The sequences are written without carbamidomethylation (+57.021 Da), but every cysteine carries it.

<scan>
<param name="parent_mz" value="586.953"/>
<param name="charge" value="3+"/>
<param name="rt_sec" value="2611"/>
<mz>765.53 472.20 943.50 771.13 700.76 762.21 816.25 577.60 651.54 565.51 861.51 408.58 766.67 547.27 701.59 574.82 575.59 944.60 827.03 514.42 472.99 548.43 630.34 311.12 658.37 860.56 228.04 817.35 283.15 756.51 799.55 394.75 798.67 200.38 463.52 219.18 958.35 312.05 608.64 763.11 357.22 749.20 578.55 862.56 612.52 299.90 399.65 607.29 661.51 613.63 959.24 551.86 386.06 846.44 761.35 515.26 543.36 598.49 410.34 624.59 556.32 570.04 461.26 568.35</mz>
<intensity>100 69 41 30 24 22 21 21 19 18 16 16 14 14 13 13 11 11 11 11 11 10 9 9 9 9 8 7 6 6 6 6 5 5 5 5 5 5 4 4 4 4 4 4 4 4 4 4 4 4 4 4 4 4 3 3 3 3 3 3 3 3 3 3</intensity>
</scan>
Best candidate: FAPLNSWPDNQNLDK (prob. 0.90)
Modified residues: none
Elemental formula: C79H115N21O25
Calculated monoisotopic mass: 1757.8373 Da
Matched intensity: 33%
Bonds covered: 5 of 14
Neutral mass: 1757.837 Da
Ions assigned: y7 = 846.44 | y8 = 943.50 | y8++ = 472.20 | y9++ = 565.51 | y13++ = 771.13 | b2 = 219.18 | b5 = 543.36 | b6 = 630.34 | b7 = 816.25 | b7++ = 408.58 | b7 13C = 817.35 | y8 13C = 944.60

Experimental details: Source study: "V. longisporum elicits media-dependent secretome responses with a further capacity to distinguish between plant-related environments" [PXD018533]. organism=Verticillium longisporum. Sample details: strain: Vl43; material: culture supernatant (exoproteome); medium: simulated xylem medium; time: 4 days in test medium after 4 days pre-culture. Proteins were digested with trypsin. MS/MS on LTQ Orbitrap Velos, fragmentation by CID. Low-resolution MS/MS; allow 0.5 m/z on fragment masses.